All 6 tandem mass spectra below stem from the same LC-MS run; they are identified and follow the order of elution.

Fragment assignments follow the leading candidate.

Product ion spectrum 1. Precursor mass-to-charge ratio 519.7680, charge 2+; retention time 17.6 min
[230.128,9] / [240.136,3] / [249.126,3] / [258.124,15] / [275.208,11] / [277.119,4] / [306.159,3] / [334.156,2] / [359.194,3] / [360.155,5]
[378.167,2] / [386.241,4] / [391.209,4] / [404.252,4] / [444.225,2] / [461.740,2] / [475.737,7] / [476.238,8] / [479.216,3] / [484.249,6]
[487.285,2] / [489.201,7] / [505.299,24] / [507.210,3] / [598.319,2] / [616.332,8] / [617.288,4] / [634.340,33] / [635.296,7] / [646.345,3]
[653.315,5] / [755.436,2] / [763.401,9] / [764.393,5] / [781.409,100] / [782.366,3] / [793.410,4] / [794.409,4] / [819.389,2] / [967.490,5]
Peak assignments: y2 +KK (275.208); y3 +E (404.252); y4 +T (505.299); y5 +E (634.340); y6 +F (781.409); y6 2+ (391.209); y7 +W (967.490); y7 2+ (484.249); b2 +AW (258.124); y3-H2O (386.241); y4-H2O (487.285); y5-H2O (616.332); y6-H2O (763.401); y7-NH3 2+ (475.737); a2 (230.128); int. FE-CO (249.126); int. FE (277.119); int. WF-CO (306.159); int. WF (334.156); int. TEK (359.194); int. FET-H2O (360.155); int. FET (378.167); int. FETE (507.210); y7-NH3 2+ M+1 (476.238)
Leading candidate: AWFETEKK (99%)

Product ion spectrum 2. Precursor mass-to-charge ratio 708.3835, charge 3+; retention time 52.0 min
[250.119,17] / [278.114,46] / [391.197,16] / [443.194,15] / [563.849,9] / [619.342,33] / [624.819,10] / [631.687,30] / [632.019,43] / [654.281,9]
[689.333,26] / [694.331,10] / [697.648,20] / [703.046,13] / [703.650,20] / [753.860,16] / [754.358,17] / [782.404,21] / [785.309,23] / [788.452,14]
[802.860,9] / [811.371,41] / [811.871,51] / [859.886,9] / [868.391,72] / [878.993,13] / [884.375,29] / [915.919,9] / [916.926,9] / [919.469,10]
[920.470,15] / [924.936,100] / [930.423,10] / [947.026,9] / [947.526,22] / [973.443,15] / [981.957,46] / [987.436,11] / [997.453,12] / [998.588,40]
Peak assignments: y7 (788.452); y9 +PI (998.588); y10 2+ +K (563.849); y17 2+ (947.026); y17 3+ (631.687); b7 (785.309); b8 +V (884.375); b9 +I (997.453); y17 3+ M+1 (632.019)
Leading candidate: TEHSSDQVIKPINLEALTK (90%)
Likely also present: YNLNDEEDLTHYGQSLSK, charge 3, m/z 709.33; its peaks: b2 (278.114); b3 (391.197); y6 (619.342); y7 (782.404); y8 (919.469)

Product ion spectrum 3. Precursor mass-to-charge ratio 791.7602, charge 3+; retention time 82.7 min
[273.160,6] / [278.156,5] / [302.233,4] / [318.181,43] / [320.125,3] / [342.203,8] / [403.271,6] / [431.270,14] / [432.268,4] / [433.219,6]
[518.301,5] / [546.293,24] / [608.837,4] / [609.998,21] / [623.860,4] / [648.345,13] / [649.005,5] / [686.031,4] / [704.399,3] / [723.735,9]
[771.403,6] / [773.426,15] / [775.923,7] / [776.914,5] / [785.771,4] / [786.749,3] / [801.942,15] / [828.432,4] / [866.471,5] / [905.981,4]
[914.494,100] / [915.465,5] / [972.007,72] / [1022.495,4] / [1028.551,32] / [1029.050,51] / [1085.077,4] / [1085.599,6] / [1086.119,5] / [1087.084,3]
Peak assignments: y2 +MK (278.156); y11 2+ (623.860); y14 2+ +PTT (773.426); y15 2+ +G (801.942); y17 2+ +PQ (914.494); y18 2+ +D (972.007); y19 2+ +I (1028.551); y19 3+ (686.031); y20 2+ +L (1085.077); y20 3+ (723.735); b3 +GFL (318.181); b4 +I (431.270); b5 +D (546.293); b7 +PQ (771.403); b8 +G (828.432); y17-NH3 2+ (905.981); a4 (403.271); a5 (518.301); precursor-H2O 3+ (785.771); int. LID (342.203); y19 2+ M+1 (1029.050)
Leading candidate: GFLIDPQGPTTFGRPVGLLEMK (90%)

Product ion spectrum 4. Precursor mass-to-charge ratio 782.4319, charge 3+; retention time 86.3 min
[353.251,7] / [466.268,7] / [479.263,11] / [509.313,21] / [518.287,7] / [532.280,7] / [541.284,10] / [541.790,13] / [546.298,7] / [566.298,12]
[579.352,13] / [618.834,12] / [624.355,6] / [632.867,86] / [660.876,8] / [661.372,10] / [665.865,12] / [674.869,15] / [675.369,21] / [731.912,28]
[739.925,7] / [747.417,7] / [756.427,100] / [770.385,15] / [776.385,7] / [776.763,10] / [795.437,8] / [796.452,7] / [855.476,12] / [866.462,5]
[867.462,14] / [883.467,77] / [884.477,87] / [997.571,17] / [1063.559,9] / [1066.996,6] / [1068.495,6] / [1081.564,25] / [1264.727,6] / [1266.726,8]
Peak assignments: y5 (546.298); y7 +PL (756.427); y8 +Q (884.477); y9 +I (997.571); y12 +PGL (1264.727); y12 2+ (632.867); y14 2+ +PT (731.912); b4 (479.263); b5 +S (566.298); b7 +FG (770.385); b8 +L (883.467); b10 +PT (1081.564); b10 2+ (541.284); b13 2+ +PGL (674.869); b15 2+ +IQ (795.437); y8-H2O (866.462); y8-NH3 (867.462); y12-NH3 2+ (624.355); b10-H2O (1063.559); b10-H2O 2+ (532.280); b13-H2O 2+ (665.865); a8 (855.476); precursor-NH3 3+ (776.763); int. PTPGL (466.268); int. PTPGLI (579.352); b10 2+ M+1 (541.790); b13 2+ M+1 (675.369)
Leading candidate: IDHLSFGLPTPGLIQPLNGDLK (90%)

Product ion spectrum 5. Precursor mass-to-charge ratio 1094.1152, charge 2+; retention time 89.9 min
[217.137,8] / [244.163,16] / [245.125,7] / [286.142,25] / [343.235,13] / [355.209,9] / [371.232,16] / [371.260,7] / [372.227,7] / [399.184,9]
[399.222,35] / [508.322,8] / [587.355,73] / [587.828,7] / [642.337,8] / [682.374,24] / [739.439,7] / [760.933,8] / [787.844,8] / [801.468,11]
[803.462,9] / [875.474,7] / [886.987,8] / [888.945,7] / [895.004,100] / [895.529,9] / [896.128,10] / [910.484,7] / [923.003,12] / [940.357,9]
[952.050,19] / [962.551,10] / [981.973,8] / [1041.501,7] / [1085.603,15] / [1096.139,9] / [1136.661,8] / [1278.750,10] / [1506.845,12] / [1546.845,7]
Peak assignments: y2 +PK (244.163); y3 +V (343.235); y5 +PF (587.355); y16 2+ (895.004); b3 +GLD (286.142); b4 +I (399.222); b7 +PSV (682.374); b9 +DL (910.484); b11 +II (1136.661); b17 2+ (923.003); precursor-NH3 2+ (1085.603)
Leading candidate: GLDIPSVDLIINHNVPFVPK (90%)

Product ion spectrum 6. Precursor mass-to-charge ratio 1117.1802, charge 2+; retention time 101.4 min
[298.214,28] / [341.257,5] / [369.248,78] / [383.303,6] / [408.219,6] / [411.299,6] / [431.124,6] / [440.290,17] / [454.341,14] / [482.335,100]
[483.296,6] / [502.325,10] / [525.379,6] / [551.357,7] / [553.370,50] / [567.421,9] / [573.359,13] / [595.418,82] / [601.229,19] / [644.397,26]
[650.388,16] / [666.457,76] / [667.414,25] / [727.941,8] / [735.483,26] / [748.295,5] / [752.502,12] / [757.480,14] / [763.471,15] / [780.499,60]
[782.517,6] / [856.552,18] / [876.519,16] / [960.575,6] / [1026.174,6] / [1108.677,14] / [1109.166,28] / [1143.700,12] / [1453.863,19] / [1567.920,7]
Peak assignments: y4 (502.325); y5 +A (573.359); y6 +A (644.397); y7 +I (757.480); y8 +V (856.552); y11 +STV (1143.700); y14 +PVN (1453.863); y15 +N (1567.920); y17 2+ +IA (876.519); b3 +AII (298.214); b4 +A (369.248); b5 +I (482.335); b6 +I (595.418); b7 +A (666.457); b8 +N (780.499); b8-NH3 (763.471); a4 (341.257); a5 (454.341); a6 (567.421); a8 (752.502); precursor-NH3 2+ (1108.677); int. IIAI (411.299)
Leading candidate: AIIAIIANPVNSTVVIAAEILK (99%)

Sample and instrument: The sample material stems from Adineta vaga. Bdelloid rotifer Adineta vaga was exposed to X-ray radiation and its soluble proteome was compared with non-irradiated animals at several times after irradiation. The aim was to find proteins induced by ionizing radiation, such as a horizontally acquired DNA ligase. Experimental condition: material: whole animal soluble protein extract. The sample was digested using trypsin. The experiment used timsTOF Pro as its mass spectrometer.